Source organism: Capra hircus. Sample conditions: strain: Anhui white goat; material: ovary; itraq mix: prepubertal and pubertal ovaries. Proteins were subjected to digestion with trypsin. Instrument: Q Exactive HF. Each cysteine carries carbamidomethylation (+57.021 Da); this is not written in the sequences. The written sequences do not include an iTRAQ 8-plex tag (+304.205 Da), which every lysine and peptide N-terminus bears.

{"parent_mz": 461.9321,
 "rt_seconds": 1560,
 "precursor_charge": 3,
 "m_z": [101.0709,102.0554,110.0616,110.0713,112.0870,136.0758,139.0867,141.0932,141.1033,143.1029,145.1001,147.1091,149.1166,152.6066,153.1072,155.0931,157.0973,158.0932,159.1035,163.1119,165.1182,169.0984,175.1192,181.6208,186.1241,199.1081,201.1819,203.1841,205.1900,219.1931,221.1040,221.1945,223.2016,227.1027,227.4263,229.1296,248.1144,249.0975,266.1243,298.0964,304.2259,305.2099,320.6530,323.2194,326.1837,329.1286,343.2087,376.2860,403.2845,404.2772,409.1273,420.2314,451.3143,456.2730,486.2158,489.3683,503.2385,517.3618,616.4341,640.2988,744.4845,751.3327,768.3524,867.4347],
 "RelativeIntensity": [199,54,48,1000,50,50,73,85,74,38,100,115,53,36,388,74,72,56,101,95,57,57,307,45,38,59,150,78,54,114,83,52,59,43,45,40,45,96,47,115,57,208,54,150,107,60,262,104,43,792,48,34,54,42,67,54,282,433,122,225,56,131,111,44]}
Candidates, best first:
* VLVQHCPAR	almost certain, 99%
Molecular formula: C53[13C]7H102N19[15N]O15S
Calculated mass: 1382.7759 Da
Precursor mass error: -1.1 ppm
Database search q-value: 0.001
Neutral mass: 1382.774 Da
Stretches of unproven order: P7-A8
Peak labels:
101.0709: imm. Q
110.0713: imm. H
112.0870: imm. R-NH3
141.1033: internal PA-CO
158.0932: y1-NH3
169.0984: internal PA
175.1192: y1
229.1296: y2-NH3
266.1243: internal QH
298.0964: internal HC
305.2099: whole tag
320.6530: y5^2
326.1837: y3-NH3
329.1286: internal CPA
343.2087: y3
376.2860: a1
404.2772: b1
486.2158: y4-NH3
489.3683: a2
503.2385: y4
517.3618: b2
616.4341: b3
640.2988: y5
744.4845: b4
751.3327: y6-NH3
768.3524: y6
867.4347: y7